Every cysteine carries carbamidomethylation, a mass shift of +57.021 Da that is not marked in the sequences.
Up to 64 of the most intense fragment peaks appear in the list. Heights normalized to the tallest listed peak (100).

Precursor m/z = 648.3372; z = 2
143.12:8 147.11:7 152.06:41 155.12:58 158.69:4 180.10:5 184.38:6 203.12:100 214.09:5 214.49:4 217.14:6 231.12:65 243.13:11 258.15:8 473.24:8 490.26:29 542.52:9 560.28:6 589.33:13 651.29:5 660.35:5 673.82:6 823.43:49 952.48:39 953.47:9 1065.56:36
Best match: VMLESFVNTQK, probability 0.99
Formula: C57H94N14O18S; Matched intensity: 68%; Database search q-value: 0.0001; Source protein: DNA replication licensing factor MCM2 (mcm-2, Q9XXI9); Order not shown by the fragments: V1-M2, N8-Q10
Peak assignments:
  203.12 a2
  231.12 b2
  823.43 y7
  952.48 y8
  1065.56 y9
  490.26 y4
  589.33 y5
  243.13 internal LE
  473.24 b4
  258.15 y2-NH3
  147.11 y1
  560.28 b5

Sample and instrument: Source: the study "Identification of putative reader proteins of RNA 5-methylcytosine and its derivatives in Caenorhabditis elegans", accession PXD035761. Material from Caenorhabditis elegans was analysed. Conditions of this sample: material: whole worm lysate, RNA bait pulldown; time: gravid adult; medium: NGM plates with E. coli HB101. Proteolytic enzyme: trypsin. The instrument used was Q Exactive. Charge deconvolution was applied to those fragments whose charge was readable.